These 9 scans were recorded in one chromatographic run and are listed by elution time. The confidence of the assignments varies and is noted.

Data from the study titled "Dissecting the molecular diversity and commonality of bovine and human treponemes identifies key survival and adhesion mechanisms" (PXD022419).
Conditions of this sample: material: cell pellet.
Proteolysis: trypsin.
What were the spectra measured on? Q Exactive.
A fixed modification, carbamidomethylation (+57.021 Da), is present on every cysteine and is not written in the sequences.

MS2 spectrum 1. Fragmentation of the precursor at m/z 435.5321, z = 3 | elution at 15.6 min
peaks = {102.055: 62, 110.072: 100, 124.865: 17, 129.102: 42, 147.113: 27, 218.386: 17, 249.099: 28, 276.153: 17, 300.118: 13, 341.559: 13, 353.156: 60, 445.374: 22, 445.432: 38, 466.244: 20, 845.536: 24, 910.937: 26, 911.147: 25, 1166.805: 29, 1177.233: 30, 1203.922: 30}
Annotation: {"imm(H)": 110.072, "imm(E)": 102.055, "b3": 353.156, "y1-H2O": 129.102, "y1": 147.113, "b4": 466.244, "y2": 276.153}
Call: SQHIAEESM(+15.99)EK
Estimated confidence: probable
Other candidates: none in contention
Modifications: oxidation on M9
Calculated mass: 1303.5714 Da

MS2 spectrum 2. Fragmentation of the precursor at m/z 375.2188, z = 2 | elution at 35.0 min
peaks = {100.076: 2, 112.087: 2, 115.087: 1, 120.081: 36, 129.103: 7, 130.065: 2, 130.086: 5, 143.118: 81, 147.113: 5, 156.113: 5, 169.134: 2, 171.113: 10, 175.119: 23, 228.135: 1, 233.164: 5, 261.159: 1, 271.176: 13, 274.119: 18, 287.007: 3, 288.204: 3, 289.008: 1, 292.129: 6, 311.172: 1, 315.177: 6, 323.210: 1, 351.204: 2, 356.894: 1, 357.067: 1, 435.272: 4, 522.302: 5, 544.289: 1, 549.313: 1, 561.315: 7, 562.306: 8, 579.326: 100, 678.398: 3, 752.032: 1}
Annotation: {"y5": 579.326, "a2": 143.118, "imm(F)": 120.081, "y1": 175.119, "int GSF-H2O": 274.119, "y2-NH3": 271.176, "b2": 171.113, "y5-H2O": 561.315, "int GSF": 292.129, "y4": 522.302, "int FI-CO": 233.164, "y3": 435.272, "y2": 288.204, "y6": 678.398, "imm(R-NH3)": 112.087, "b3": 228.135, "int FI": 261.159}
Call: AVGSFIR
Estimated confidence: confident
Other candidates: none in contention
Modifications: none
Calculated mass: 748.4232 Da
Protein match: Phosphoribosylaminoimidazole-succinocarboxamide synthase (purC, A0A0B7GWX3)

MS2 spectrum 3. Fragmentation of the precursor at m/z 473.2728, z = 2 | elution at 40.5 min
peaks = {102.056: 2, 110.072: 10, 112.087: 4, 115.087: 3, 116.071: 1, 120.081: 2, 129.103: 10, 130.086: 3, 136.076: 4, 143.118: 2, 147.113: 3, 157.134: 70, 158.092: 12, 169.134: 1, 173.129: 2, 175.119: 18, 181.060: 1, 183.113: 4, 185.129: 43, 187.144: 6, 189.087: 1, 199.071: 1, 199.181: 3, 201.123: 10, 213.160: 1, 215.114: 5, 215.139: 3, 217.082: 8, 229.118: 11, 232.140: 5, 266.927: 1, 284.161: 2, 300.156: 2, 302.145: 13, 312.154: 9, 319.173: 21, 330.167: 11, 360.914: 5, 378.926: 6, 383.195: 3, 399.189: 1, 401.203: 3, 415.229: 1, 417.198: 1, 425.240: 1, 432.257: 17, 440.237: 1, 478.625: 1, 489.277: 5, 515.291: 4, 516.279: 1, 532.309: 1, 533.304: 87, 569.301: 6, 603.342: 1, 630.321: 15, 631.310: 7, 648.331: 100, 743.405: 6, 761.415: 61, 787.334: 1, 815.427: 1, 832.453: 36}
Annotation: {"y6": 648.331, "y5": 533.304, "a2": 157.134, "y7": 761.415, "b2": 185.129, "y8": 832.453, "y3": 319.173, "y1": 175.119, "y4": 432.257, "y6-H2O": 630.321, "y3-NH3": 302.145, "y1-NH3": 158.092, "int ID": 229.118, "int IDT": 330.167, "int IS": 201.123, "int IDT-H2O": 312.154, "int DT": 217.082, "y6-NH3": 631.310, "y7-H2O": 743.405, "int TI-CO": 187.144, "y2-NH3": 215.114, "y2": 232.140, "y5-H2O": 515.291, "imm(R-NH3)": 112.087, "int IS-H2O": 183.113, "int TI": 215.139, "int AIDT": 401.203, "int IS-CO": 173.129, "int AID": 300.156, "int DTIS": 417.198, "y5-NH3": 516.279, "y4-NH3": 415.229, "int DT-CO": 189.087, "y8-NH3": 815.427, "int DT-H2O": 199.071}
Call: LAIDTISGR
Estimated confidence: confident
Other candidates: none in contention
Modifications: none
Calculated mass: 944.5291 Da
Protein match: Protein translocase subunit SecD (secD, A0A0B7H0V4)

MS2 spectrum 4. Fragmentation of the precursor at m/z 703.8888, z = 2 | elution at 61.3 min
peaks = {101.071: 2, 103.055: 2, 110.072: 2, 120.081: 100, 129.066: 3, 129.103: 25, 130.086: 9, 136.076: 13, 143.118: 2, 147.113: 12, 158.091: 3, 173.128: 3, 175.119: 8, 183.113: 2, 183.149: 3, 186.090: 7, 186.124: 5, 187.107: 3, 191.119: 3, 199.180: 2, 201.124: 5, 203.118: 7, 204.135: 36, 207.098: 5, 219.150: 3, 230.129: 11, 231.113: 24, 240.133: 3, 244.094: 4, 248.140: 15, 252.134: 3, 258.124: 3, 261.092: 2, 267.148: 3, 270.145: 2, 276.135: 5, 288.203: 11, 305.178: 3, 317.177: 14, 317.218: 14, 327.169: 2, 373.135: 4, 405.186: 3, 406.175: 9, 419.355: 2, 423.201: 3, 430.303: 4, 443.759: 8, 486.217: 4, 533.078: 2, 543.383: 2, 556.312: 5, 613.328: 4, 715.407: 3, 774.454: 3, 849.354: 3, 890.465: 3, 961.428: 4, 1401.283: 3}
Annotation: {"imm(F)": 120.081, "y2": 204.135, "y1-H2O": 129.103, "y1": 147.113, "y1-NH3": 130.086, "b2": 201.124, "y6": 556.312, "y2-H2O": 186.124, "y7": 613.328, "a2": 173.128, "y2-NH3": 187.107, "int GPP": 252.134, "y3": 305.178, "b3-H2O": 270.145, "b2-H2O": 183.113}
Call: LSSVIFFGPPGTGK
Estimated confidence: probable
Other candidates: none in contention
Modifications: none
Calculated mass: 1405.7606 Da

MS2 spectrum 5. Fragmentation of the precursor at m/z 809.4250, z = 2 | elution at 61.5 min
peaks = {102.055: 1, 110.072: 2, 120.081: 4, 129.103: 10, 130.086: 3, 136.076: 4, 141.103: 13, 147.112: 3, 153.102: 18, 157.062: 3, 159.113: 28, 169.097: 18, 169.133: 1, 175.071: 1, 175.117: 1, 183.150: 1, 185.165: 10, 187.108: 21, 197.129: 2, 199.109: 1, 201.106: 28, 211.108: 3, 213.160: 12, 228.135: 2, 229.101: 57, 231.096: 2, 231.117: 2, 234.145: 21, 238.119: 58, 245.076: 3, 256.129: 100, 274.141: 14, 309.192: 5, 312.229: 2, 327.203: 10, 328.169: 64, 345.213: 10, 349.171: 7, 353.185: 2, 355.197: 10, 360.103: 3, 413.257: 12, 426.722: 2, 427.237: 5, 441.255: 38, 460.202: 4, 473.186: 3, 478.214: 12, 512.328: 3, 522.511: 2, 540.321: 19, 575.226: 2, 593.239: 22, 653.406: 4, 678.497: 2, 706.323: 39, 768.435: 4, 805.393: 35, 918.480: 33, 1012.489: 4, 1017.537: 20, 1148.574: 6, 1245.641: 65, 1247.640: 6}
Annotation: {"b3-H2O": 256.129, "y11": 1245.641, "int VPM": 328.169, "int PM": 229.101, "y6": 706.323, "int PMVI": 441.255, "y7": 805.393, "y8": 918.480, "int PM-CO": 201.106, "a2": 159.113, "y5": 593.239, "b2": 187.108, "y2": 234.145, "y9": 1017.537, "int PMVIV": 540.321, "b2-H2O": 169.097, "b3": 274.141, "y4": 478.214, "int VI": 213.160, "b4-H2O": 355.197, "int VI-CO": 185.165, "y1-H2O": 129.103, "y3": 349.171, "y10": 1148.574, "int VPMV": 427.237, "y4-H2O": 460.202, "int PMVIVL": 653.406, "int SS-H2O": 157.062, "y1": 147.112, "int LDED": 473.186, "y1-NH3": 130.086, "int DE": 245.076, "int DED": 360.103, "y5-H2O": 575.226, "int MV": 231.117, "int VIV": 312.229, "int VP": 197.129, "imm(E)": 102.055, "int SS": 175.071, "int VP-CO": 169.133}
Call: VSSVPMVIVLDEDSK
Estimated confidence: confident
Other candidates: none in contention
Modifications: none
Calculated mass: 1616.8331 Da
Protein match: Thioredoxin family protein (FUT82_06380, A0A0B7GQA7)

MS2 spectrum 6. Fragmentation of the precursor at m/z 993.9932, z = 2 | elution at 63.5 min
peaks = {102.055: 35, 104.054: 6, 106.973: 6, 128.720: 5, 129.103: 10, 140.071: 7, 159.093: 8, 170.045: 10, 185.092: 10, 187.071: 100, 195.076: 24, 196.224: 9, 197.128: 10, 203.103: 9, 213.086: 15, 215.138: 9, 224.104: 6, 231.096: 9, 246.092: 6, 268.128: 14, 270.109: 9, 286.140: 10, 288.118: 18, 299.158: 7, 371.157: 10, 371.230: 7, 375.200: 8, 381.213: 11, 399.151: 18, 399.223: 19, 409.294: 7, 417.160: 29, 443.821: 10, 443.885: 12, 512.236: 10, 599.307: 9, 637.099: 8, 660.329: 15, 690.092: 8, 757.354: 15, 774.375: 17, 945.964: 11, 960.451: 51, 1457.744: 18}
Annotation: {"int GE": 187.071, "y8": 960.451, "a1": 102.055, "b4": 417.160, "int LPST": 399.223, "b3": 288.118, "b4-H2O": 399.151, "y13": 1457.744, "y7": 774.375, "y7-NH3": 757.354, "b2-H2O": 213.086, "y6": 660.329, "int PST-H2O": 268.128, "b5-H2O": 512.236, "int PS": 185.092, "int TL-H2O": 197.128, "y1-H2O": 129.103, "int PST": 286.140, "a2": 203.103, "b3-H2O": 270.109, "b2": 231.096, "int TL": 215.138, "imm(W)": 159.093, "y3": 375.200}
Call: ETGELPSTLVWNGLDNNK
Estimated confidence: probable
Other candidates: none in contention
Modifications: none
Calculated mass: 1985.9694 Da

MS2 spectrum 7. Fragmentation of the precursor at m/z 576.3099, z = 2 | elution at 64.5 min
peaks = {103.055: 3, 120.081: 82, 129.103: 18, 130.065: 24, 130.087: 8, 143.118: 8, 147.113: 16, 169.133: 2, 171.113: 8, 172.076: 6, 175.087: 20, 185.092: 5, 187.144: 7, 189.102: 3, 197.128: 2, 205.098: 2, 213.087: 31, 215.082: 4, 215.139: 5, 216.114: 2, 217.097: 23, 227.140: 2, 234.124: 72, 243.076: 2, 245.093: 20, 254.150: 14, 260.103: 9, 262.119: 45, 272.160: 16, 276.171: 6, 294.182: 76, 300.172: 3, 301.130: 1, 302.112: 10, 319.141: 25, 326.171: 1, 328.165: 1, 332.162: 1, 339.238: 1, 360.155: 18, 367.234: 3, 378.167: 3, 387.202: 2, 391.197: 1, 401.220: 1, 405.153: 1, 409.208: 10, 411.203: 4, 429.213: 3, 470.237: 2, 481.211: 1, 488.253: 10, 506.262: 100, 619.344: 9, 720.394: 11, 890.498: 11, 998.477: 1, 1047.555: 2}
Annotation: {"y4": 506.262, "imm(F)": 120.081, "y2": 294.182, "a2": 234.124, "b2": 262.119, "int PD": 213.087, "b3": 319.141, "b2-NH3": 245.093, "int PDF": 360.155, "y1-H2O": 129.103, "int GIT": 272.160, "y1": 147.113, "int GIT-H2O": 254.150, "y6": 720.394, "y8": 890.498, "b3-NH3": 302.112, "y3": 409.208, "y4-H2O": 488.253, "y5": 619.344, "y1-NH3": 130.087, "int GI-CO": 143.118, "int GI": 171.113, "int IT-CO": 187.144, "y2-H2O": 276.171, "int PD-CO": 185.092, "int IT": 215.139, "int FG": 205.098, "int IT-H2O": 197.128, "int IPD": 326.171, "b3-H2O": 301.130, "y3-H2O": 391.197}
Call: NFGITIPDFK
Estimated confidence: confident
Other candidates: none in contention
Modifications: none
Calculated mass: 1150.6023 Da
Protein match: Beta sliding clamp (dnaN, A0A0B7GV75)

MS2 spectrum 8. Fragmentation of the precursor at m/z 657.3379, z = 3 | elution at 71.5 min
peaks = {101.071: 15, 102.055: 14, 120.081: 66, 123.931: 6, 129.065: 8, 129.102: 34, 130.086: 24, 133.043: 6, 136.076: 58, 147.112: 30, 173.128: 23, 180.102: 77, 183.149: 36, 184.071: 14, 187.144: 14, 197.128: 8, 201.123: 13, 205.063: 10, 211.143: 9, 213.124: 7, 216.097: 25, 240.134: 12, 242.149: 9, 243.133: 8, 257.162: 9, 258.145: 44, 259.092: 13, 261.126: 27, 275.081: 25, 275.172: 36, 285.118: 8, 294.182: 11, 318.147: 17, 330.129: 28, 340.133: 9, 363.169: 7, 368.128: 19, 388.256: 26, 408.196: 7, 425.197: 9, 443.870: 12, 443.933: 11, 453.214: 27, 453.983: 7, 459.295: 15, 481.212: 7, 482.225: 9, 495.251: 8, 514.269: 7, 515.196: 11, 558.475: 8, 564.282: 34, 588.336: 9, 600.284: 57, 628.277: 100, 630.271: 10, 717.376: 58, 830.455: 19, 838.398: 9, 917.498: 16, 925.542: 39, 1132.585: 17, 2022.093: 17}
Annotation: {"b5": 628.277, "imm(F)": 120.081, "imm(Y)": 136.076, "y6": 717.376, "a5": 600.284, "y2-NH3": 258.145, "int PI-CO": 183.149, "y2": 275.172, "b5-CH4SO": 564.282, "y1-H2O": 129.102, "y1": 147.112, "int EEA": 330.129, "b2": 261.126, "a4": 453.214, "y3": 388.256, "int TN": 216.097, "y1-NH3": 130.086, "int SL-CO": 173.128, "y7": 830.455, "int M(+15.99)GY": 368.128, "b3": 318.147, "y10": 1132.585, "y8": 917.498, "imm(Q)": 101.071, "y4": 459.295, "imm(E)": 102.055, "int EE": 259.092, "int SL": 201.123, "int M(+15.99)GYF": 515.196, "int M(+15.99)G": 205.063, "int PI": 211.143, "int LQ": 242.149, "y2-H2O": 257.162, "y5": 588.336, "int LE": 243.133, "b2-CH4SO": 197.128, "b4": 481.212}
Call: LM(+15.99)GYFPITNSLEEALQK
Estimated confidence: confident
Other candidates: none in contention
Modifications: oxidation on M2
Calculated mass: 1968.9867 Da

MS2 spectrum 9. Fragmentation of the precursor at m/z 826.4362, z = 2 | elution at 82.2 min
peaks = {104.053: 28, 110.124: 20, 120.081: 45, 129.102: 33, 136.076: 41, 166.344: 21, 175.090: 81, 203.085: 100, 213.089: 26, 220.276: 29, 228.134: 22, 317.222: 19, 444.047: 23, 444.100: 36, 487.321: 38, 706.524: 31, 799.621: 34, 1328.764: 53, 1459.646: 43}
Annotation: {"b2": 203.085, "a2": 175.090, "imm(Y)": 136.076, "y5": 487.321, "y1-H2O": 129.102, "imm(M)": 104.053, "int GLG": 228.134, "y3": 317.222}
Call: MAEDLTDYLLGLGLK
Estimated confidence: possible
Other candidates: none in contention